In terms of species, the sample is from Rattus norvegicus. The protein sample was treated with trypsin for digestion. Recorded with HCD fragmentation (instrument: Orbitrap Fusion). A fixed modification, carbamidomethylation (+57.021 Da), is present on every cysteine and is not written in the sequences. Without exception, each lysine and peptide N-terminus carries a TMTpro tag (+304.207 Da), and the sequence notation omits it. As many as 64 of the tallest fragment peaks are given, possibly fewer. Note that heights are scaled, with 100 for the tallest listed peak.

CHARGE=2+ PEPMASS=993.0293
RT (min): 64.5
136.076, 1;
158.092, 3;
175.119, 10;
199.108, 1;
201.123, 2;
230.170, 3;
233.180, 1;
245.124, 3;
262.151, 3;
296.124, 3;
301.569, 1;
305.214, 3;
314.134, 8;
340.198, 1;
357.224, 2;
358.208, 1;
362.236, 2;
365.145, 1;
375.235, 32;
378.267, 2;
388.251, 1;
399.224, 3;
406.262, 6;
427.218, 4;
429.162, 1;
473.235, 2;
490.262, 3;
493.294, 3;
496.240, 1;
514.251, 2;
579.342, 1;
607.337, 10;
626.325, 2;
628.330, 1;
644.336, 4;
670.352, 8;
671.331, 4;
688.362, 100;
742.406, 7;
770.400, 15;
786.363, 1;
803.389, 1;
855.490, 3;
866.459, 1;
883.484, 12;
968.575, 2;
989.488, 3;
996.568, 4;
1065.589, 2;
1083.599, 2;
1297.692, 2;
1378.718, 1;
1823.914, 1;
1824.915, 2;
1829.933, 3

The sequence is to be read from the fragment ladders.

The precursor appears at m/z 993.0293 with charge 2+; its neutral mass is 1984.044 Da.

y series, read from the C-terminus, beginning at water plus a proton (19.018):
y1 175.119: +156.101 = R
y2 262.151: +87.032 = S
y3 375.235: +113.084 = L/I
y4 490.262: +115.027 = D
y6 688.362: +198.100 = a gap that may be P + T (this step gives no order)
y7 803.389: +115.027 = D
y 989.488: +186.099 = a gap that may be W, or S + V (this step gives no order)
y 1378.718: +389.230 = an unresolved gap
Subtracting the last y ion from MH+: 606.33 = an unresolved gap

Start at 1.007 (a proton) and follow the b series from the N-terminus:
b1 406.262: +405.255 = T with the terminal +304.21
b2 493.294: +87.032 = S
b3 607.337: +114.043 = N
b4 770.400: +163.063 = Y
b5 883.484: +113.084 = L/I
b6 996.568: +113.084 = L/I
b7 1083.599: +87.031 = S
b9 1297.692: +214.093 = a gap that may be D + V (this step gives no order)

b 1083.599 plus y 803.389 differs from the neutral mass plus two protons by 99.07 = V

Sequence with mass gaps: TSNYLLSVD<198.100>DLSR. L = Leu or Ile.

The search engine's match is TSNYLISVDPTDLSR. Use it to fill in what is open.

PT accounts for the 198.100 gap (calc. 198.100).
Total: 1984.044 Da calculated, 1984.044 Da from the precursor.

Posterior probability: 0.99
Peak assignments: imm. Y 136.076; y1-NH3 158.092; y1 175.119; int(PT) 199.108; int(IS) 201.123; y2-NH3 245.124; y2 262.151; int(DPT-H2O) 296.124; intact tag 305.214; int(DPT) 314.134; y3-H2O 357.224; y3-NH3 358.208; int(SNY) 365.145; y3 375.235; a1 378.267; b1 406.262; int(PTDL) 427.218; int(DPTD) 429.162; y4-NH3 473.235; y4 490.262; b2 493.294; int(PTDLS) 514.251; a3 579.342; b3 607.337; y6-H2O 670.352; y6-NH3 671.331; y6 688.362; a4 742.406; b4 770.400; y7-NH3 786.363; y7 803.389; a5 855.490; b5-NH3 866.459; b5 883.484; a6 968.575; y9 989.488; b6 996.568; b7-H2O 1065.589; b7 1083.599; b9 1297.692; y12 1378.718